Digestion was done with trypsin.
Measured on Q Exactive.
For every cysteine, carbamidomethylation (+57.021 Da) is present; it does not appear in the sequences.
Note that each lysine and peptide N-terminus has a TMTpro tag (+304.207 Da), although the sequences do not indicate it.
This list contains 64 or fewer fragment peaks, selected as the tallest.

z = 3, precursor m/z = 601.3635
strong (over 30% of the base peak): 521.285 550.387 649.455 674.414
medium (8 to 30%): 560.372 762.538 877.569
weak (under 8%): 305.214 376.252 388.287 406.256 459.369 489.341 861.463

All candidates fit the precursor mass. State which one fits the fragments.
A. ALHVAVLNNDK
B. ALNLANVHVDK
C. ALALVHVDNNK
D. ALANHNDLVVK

Which one? D, ALANHNDLVVK.

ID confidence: 99%
Labelled peaks: {"550.387": "y2", "649.455": "y3", "762.538": "y4", "877.569": "y5", "376.252": "b1", "489.341": "b2", "560.372": "b3", "674.414": "b4", "305.214": "cleaved tag"}